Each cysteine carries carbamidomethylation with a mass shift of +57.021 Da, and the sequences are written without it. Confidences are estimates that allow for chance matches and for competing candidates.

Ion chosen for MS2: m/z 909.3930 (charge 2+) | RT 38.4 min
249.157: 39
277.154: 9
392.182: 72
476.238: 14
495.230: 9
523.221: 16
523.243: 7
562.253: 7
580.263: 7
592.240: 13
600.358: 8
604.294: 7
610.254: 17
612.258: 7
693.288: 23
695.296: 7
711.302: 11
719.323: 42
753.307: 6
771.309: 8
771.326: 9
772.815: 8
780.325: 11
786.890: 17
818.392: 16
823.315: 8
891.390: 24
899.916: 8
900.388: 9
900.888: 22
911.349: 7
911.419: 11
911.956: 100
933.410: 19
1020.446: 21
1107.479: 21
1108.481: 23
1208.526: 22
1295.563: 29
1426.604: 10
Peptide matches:
1. YIDMSSSTDIDNEAEK: 85%
2. YIDMSSTSDIDNEAEK: 5%
These differ by one swap of neighbours.
Modified residues: none; Chemical formula: C74H116N18O33S; Calculated monoisotopic mass: 1816.7673 Da; Error: +2.3 ppm; Intensity explained: 45%; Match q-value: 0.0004
Marked peaks (top candidate): 476.238 [y4+], 818.392 [y7+], 933.410 [y8+], 1208.526 [y11+], 1295.563 [y12+], 1426.604 [y13+], 771.309 [y14++], 277.154 [b2+], 392.182 [b3+], 523.221 [b4+], 610.254 [b5+], 592.240 [b5-H2O+], 249.157 [a2+], 495.230 [a4+], 900.388 [parent-H2O++], 900.888 [parent-NH3++]

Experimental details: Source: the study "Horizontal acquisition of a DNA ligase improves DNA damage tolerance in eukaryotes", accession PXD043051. Sampled organism(s): Adineta vaga. Protease: trypsin. Acquisition was done on timsTOF Pro.